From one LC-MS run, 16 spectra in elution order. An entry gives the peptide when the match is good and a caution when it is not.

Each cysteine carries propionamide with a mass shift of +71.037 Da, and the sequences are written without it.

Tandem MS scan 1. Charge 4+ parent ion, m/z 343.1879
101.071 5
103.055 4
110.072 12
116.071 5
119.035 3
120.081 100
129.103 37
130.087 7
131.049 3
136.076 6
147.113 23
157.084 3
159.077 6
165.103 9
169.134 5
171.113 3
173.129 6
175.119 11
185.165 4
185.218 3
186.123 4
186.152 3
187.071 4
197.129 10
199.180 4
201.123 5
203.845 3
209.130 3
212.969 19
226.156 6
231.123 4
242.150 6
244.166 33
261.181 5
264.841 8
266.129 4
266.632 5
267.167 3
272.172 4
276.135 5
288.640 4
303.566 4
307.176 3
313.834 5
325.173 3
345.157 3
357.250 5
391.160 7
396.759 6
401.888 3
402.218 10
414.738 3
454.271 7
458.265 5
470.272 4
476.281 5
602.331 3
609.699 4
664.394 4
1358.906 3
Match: FQDADGKHLLPK at M+1 (prob. 0.99)
Modified residues: none
Labelled peaks: 120.081 imm F; 129.103 y1-H2O; 244.166 y2; 147.113 y1; 110.072 imm H; 264.841 y7³⁺; 130.087 y1-NH3; 391.160 b3; 454.271 y8²⁺; 226.156 y2-H2O; 159.077 internal-DA-CO; 396.759 y7²⁺; 276.135 b2; 101.071 imm Q; 357.250 y3; 187.071 internal-DA; 186.123 internal-GK; 602.331 y11-H2O²⁺

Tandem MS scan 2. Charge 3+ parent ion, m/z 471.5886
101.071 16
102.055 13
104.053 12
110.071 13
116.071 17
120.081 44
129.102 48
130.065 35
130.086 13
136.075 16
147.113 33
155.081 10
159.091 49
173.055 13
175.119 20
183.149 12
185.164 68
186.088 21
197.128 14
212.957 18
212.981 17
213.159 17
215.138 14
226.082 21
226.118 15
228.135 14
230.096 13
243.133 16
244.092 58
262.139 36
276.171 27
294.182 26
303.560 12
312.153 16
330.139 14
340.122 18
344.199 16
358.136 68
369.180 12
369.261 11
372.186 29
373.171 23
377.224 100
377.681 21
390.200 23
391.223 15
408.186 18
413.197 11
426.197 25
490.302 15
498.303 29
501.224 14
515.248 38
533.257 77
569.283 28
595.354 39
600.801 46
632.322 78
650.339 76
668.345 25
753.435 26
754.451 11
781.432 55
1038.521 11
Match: IVREPWVE(me)QDK (prob. 0.90)
Modified residues: methylation on E8
Error: -1.4 ppm
Labelled peaks: 632.322 y5; 533.257 y4; 650.339 y10²⁺; 185.164 a2; 244.092 internal-QD; 781.432 b6; 159.091 imm W; 129.102 y1-H2O; 600.801 y9²⁺; 595.354 b5; 515.248 y4-H2O; 262.139 y2; 147.113 y1; 498.303 b4; 372.186 y3-H2O; 569.283 internal-REPW; 753.435 a6; 390.200 y3; 373.171 y3-NH3; 213.159 b2; 243.133 internal-VE(me); 101.071 imm Q; 391.223 b6²⁺; 215.138 internal-VE(me)-CO; 130.086 y1-NH3; 102.055 imm E; 369.261 b3

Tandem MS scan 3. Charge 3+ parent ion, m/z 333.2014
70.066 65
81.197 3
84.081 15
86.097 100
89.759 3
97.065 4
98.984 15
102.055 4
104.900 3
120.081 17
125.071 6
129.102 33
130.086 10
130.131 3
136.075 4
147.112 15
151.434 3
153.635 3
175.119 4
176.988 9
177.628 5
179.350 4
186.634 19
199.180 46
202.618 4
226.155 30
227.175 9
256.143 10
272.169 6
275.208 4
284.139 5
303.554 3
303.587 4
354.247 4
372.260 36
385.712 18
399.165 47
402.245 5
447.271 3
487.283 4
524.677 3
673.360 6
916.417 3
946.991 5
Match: LLPWDPKK at M+1 (prob. 0.99)
Modified residues: none
Labelled peaks: 86.097 imm L/I; 70.066 imm P; 399.165 internal-PWD; 199.180 a2; 372.260 y3; 129.102 y1-H2O; 226.155 internal-PK; 186.634 y3²⁺; 385.712 y6²⁺; 147.112 y1; 84.081 imm K-NH3; 130.086 y1-NH3; 256.143 internal-PW-CO; 227.175 b2; 673.360 y5; 284.139 internal-PW; 354.247 y3-H2O; 487.283 y4; 275.208 y2

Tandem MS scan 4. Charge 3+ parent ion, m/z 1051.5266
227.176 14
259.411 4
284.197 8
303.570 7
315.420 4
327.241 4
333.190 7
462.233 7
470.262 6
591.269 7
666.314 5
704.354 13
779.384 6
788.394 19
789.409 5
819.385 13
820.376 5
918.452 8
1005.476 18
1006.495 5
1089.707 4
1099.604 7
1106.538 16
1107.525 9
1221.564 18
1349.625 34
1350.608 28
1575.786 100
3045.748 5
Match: SSIVEDGVM(ox)VQITAENMDALRQALREMK at M+2 (prob. 0.25); else SSIVEDGVMVQITAENM(ox)DALRQALREMK at M+2 (prob. 0.05); else SSIVEDGVMVQITAENMDALRQALREM(ox)K at M+2 (prob. 0.05)
Same sequence; the site is what is uncertain.
Labelled peaks under the best match: 1575.786 b15; 788.394 y13²⁺

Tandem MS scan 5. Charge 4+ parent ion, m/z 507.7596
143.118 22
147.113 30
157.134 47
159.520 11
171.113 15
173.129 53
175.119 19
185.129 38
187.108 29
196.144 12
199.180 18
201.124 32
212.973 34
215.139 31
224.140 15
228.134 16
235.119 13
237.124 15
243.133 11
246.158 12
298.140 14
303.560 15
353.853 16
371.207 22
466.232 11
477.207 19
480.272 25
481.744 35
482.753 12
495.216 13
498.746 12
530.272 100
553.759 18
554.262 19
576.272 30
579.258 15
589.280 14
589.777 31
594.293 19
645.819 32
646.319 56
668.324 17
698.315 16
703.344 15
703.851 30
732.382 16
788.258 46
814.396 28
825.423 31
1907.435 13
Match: ELHDVFNLPHDRPYFK at M+1 (prob. 0.90)
Modified residues: none
Labelled peaks: 530.272 y8²⁺; 481.744 y7²⁺; 825.423 y6; 215.139 a2; 576.272 b5-H2O; 147.113 y1; 477.207 b4-H2O; 594.293 b5; 353.853 y8³⁺; 495.216 b4; 243.133 b2

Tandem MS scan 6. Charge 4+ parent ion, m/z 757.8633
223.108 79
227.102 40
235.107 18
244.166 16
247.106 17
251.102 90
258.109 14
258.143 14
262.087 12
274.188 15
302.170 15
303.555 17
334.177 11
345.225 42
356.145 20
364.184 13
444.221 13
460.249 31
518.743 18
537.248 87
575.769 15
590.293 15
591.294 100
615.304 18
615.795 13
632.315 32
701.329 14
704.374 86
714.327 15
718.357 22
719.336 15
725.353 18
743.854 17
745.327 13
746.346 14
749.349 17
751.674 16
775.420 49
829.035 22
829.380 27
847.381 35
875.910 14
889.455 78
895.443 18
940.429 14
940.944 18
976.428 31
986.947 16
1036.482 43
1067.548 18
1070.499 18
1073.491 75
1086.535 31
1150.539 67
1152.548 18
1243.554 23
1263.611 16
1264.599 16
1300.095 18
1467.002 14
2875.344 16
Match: MADEAVCVGPAPTSKSYLNMNAIMDAVR at M+3 (prob. 0.85)
Modified residues: only the fixed ones
Labelled peaks: 591.294 y5; 704.374 y6; 889.455 y8; 775.420 y7; 345.225 y3; 460.249 y4; 1152.548 b22-H2O²⁺; 615.304 y11-H2O²⁺; 749.349 y13²⁺; 274.188 y2; 615.795 y11-NH3²⁺; 364.184 internal-SYL

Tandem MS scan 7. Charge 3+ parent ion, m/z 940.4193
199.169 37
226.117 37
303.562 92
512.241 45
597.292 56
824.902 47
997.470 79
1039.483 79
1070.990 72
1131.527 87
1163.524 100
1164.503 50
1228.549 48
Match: ESFEGQM(ox)TEDNIEVGICNEAGFRR at M+1 (prob. 0.90)
Modified residues: oxidation on M7
Labelled peaks: 1163.524 y20²⁺; 1131.527 y20-CH4SO²⁺; 997.470 y17²⁺; 1070.990 y18²⁺; 597.292 y10²⁺; 824.902 y14²⁺; 512.241 y8²⁺

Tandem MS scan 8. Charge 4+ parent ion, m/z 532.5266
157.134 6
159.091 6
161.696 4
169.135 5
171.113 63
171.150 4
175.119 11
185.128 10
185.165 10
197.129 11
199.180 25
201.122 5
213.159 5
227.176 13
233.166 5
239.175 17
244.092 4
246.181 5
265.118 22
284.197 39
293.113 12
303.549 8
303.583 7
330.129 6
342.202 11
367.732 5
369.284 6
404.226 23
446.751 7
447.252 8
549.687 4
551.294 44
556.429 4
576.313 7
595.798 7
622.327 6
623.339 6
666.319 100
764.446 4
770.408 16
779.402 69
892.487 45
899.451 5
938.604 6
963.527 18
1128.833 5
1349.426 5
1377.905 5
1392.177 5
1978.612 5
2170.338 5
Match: GLRSHDILQWVLQTDSQQ at M+3 (prob. 0.40); else GLRSHDILQWVLQTDSQQ(deam) at M+2 (prob. 0.10)
A deamidated peptide is hard to tell from a heavier isotope of the unmodified one.
Labelled peaks under the best match: 666.319 b6; 779.402 b7; 171.113 b2; 892.487 b8; 551.294 b5; 447.252 b8²⁺+i; 446.751 b8²⁺; 159.091 imm W; 899.451 y15²⁺

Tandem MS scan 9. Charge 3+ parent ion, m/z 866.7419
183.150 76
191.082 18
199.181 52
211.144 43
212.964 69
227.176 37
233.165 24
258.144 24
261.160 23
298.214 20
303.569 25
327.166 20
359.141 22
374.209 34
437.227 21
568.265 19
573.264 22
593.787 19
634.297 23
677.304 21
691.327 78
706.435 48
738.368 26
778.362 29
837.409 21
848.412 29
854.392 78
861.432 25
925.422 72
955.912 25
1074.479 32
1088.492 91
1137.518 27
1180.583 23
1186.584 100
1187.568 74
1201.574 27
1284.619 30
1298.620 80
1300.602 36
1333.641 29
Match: SAMSVQSSLVM(ox)YPIYAYGSE(me)EQK (prob. 0.20); else SAMSVQSSLVM(ox)YPIYAYGSEE(me)QK (prob. 0.20)
Same sequence; the site is what is uncertain.
Labelled peaks under the best match: 1088.492 y9; 1298.620 y11; 691.327 y6; 854.392 y7; 925.422 y8; 1300.602 b12; 374.209 internal-YPI; 1333.641 b13-CH4SO; 1201.574 y10; 1137.518 b11; 258.144 y2-NH3; 634.297 y5; 359.141 b4-H2O

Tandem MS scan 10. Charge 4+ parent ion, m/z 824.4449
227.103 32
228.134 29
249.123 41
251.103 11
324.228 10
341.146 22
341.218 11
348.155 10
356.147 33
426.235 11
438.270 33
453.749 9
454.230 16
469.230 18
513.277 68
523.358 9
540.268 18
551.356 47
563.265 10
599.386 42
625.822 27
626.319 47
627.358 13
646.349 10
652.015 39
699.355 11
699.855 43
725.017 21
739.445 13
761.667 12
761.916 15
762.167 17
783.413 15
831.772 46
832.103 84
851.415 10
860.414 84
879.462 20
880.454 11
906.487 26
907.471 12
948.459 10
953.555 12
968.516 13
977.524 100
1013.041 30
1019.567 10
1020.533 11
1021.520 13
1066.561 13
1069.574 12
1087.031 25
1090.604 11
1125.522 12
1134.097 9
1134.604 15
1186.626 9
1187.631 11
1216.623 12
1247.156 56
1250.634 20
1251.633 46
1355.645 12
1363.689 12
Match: SYPILNIPEELAPVATDKYLGGTHDPVQKK at M+1 (prob. 0.85)
Modified residues: none
Labelled peaks: 977.524 y18²⁺; 832.103 y23³⁺+i; 1247.156 y23²⁺; 551.356 internal-PILNI; 831.772 y23³⁺; 599.386 y5; 652.015 y18³⁺; 356.147 internal-PEE; 438.270 internal-PILN; 1013.041 y19²⁺; 228.134 internal-LGG; 879.462 y16²⁺; 540.268 internal-PEELA; 469.230 internal-IPEE; 762.167 y28⁴⁺+2i; 454.230 internal-NIPE; 1134.604 b21-NH3²⁺; 761.916 y28⁴⁺+i; 1066.561 y10; 968.516 y18-H2O²⁺; 761.667 y28⁴⁺; 1069.574 y20²⁺; 907.471 y25³⁺; 341.218 internal-ILN; 426.235 y7²⁺; 251.103 b2; 324.228 internal-PIL; 348.155 b3; 1134.097 y21²⁺

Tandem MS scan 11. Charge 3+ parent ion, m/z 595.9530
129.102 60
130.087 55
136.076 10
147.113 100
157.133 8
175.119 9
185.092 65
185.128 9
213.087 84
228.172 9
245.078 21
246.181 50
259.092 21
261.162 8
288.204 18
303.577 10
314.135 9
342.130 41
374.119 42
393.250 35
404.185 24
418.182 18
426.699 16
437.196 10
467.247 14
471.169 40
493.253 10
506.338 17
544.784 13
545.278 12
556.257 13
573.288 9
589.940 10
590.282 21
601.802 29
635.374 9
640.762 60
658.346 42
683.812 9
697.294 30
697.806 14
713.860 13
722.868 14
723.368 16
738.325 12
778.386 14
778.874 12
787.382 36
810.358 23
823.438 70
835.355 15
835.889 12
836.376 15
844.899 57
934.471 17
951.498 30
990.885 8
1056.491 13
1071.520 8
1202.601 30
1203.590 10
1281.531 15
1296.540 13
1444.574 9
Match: PDEEIGGHQGMELFVK (prob. 0.99)
Modified residues: none
Error: -1.8 ppm
Labelled peaks: 147.113 y1; 213.087 b2; 823.438 y7; 185.092 a2; 640.762 b12²⁺; 129.102 y1-H2O; 844.899 y15²⁺; 130.087 y1-NH3; 246.181 y2; 374.119 internal-DEE; 658.346 y12²⁺; 342.130 b3; 471.169 b4; 787.382 y14²⁺; 393.250 y3; 951.498 y8; 1202.601 y11; 601.802 y11²⁺; 259.092 internal-EE; 245.078 internal-DE; 590.282 precursor-NH3³⁺; 418.182 b8²⁺; 506.338 y4; 934.471 y8-NH3; 723.368 y13²⁺+i; 836.376 y15-NH3²⁺; 835.355 b8; 778.386 y14-H2O²⁺; 467.247 y8-H2O²⁺; 722.868 y13²⁺; 713.860 y13-H2O²⁺; 544.784 y9²⁺; 778.874 y14-NH3²⁺; 835.889 y15-H2O²⁺; 589.940 precursor-H2O³⁺; 314.135 a3; 573.288 y10²⁺; 635.374 y5; 228.172 y2-H2O; 1071.520 y9-NH3; 261.162 internal-LF

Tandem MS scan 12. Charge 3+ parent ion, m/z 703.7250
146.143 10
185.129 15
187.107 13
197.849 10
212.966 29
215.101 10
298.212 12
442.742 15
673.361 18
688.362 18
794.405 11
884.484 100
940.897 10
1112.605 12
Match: AILLQEESNLIPVDQLGQK at M+1 (prob. 0.90)
Modified residues: none
Labelled peaks: 884.484 b8; 688.362 y6; 442.742 y8²⁺; 185.129 b2; 187.107 internal-VD-CO; 298.212 b3; 215.101 internal-VD

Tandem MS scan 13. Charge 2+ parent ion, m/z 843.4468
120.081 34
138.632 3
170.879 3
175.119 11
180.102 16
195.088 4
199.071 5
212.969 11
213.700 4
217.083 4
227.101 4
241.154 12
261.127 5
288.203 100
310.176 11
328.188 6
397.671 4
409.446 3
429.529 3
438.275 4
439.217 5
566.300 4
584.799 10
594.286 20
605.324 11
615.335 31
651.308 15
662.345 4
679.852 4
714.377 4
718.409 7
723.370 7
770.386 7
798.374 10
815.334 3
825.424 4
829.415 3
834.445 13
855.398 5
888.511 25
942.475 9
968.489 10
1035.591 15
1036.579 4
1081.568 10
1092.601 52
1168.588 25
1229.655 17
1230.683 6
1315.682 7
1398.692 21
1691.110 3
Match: (fo)-VLSEHGFGLITTDIR (prob. 0.85)
Modified residues: formylation on the N-terminus
Error: +0.4 ppm
Labelled peaks: 288.203 y2; 1092.601 y10; 120.081 imm F; 615.335 y11²⁺; 888.511 y8; 1398.692 b13; 594.286 b5; 1229.655 y11; 651.308 b6; 1035.591 y9; 834.445 precursor-H2O²⁺; 241.154 b2; 605.324 y5; 175.119 y1; 310.176 b3-H2O; 968.489 b9; 798.374 b7; 1081.568 b10; 770.386 a7; 718.409 y6; 723.370 y13²⁺; 328.188 b3; 855.398 b8; 199.071 internal-SE-H2O; 439.217 b4-H2O; 217.083 internal-SE; 195.088 internal-HG; 679.852 y12²⁺

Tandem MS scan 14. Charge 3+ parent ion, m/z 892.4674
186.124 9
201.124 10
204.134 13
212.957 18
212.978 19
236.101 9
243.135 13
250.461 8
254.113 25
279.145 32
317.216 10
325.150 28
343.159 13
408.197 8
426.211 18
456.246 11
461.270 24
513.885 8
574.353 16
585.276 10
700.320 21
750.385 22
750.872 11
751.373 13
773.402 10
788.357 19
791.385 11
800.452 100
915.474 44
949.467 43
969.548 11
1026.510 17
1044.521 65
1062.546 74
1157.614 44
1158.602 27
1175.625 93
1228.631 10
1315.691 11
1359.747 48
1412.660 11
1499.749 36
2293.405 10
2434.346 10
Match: KFDLESASAILPSSALEDPELGSLGK at M+1 (prob. 0.99)
Modified residues: none
Labelled peaks: 800.452 y8; 1175.625 b11; 1062.546 b10; 1044.521 y10; 1157.614 y11; 915.474 y9; 949.467 b9; 1499.749 y15; 1158.602 b11-NH3; 461.270 y5; 750.385 y15²⁺; 1026.510 y10-H2O; 574.353 y6; 204.134 y2; 343.159 internal-PSSA; 751.373 b15-NH3²⁺+i; 243.135 internal-LE; 456.246 internal-PSSAL; 1315.691 y13; 750.872 b15-NH3²⁺; 791.385 b7; 317.216 y3; 201.124 internal-SL; 1228.631 y12; 186.124 y2-H2O

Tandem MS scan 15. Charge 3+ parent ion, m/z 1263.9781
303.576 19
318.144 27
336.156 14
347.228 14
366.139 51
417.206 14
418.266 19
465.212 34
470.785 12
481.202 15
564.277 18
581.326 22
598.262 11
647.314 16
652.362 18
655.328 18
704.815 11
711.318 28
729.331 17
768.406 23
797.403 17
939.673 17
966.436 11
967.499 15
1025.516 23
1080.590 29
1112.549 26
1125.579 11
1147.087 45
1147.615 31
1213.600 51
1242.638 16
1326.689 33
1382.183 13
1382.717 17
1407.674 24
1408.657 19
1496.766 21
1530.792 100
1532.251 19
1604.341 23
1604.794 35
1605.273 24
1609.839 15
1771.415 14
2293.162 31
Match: TFSFVM(ox)PSLVEEIPLDKDDLGLITSSQSAAYAISK at M+1 (prob. 0.90)
Modified residues: oxidation on M6
Labelled peaks: 1530.792 y29²⁺; 1213.600 y12; 1147.087 b20²⁺; 1604.794 b30²⁺; 465.212 b4-H2O; 1326.689 y13; 2293.162 b20; 711.318 b6-H2O; 318.144 b3-H2O; 1112.549 y11; 1604.341 y30²⁺; 1025.516 y10; 581.326 y5; 1496.766 y15; 418.266 y4; 655.328 y13-NH3²⁺; 564.277 b5-H2O; 652.362 y6; 1382.717 b25²⁺; 729.331 b6; 347.228 y3; 336.156 b3; 1125.579 b10

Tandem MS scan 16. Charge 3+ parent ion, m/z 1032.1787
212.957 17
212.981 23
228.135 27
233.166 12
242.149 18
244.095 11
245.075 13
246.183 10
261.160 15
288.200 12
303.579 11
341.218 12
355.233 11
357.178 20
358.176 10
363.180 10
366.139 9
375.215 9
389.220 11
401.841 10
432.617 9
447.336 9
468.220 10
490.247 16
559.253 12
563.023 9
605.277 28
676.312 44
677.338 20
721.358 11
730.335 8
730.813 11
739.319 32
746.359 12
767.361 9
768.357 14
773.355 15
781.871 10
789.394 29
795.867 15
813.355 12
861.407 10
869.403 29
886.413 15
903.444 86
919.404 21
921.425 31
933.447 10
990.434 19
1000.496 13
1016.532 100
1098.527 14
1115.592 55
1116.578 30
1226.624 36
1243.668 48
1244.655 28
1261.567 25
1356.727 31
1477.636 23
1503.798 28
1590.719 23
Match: INEMAPHQPDSQEIFLQVLNLADDEVK at M+1 (prob. 0.99)
Modified residues: none
Labelled peaks: 1016.532 y9; 903.444 y8; 1115.592 y10; 1243.668 y11; 676.312 y6; 1226.624 y11-NH3; 739.319 b13²⁺; 921.425 b8; 1356.727 y12; 869.403 b15²⁺; 789.394 y7; 605.277 y5; 1503.798 y13; 228.135 b2; 1477.636 b13; 1590.719 b14; 357.178 b3; 242.149 internal-LQ; 490.247 y4; 261.160 internal-IF; 886.413 y8-NH3; 795.867 b14²⁺; 245.075 internal-DE; 559.253 b5; 341.218 internal-LQV; 233.166 internal-IF-CO; 730.813 b13-NH3²⁺; 244.095 internal-NE; 389.220 internal-FLQ; 363.180 internal-PHQ; 246.183 y2

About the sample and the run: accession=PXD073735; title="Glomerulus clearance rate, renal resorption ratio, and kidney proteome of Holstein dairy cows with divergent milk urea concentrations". This sample is of Bos taurus origin. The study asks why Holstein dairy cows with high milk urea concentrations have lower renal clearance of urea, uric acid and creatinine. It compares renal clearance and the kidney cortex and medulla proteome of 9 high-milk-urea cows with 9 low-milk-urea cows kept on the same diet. Sample conditions: strain: German Holstein; material: kidney cortex and medulla; medium: total mixed ration, 15% crude protein. The digest was prepared with trypsin. Spectra from Q Exactive HF.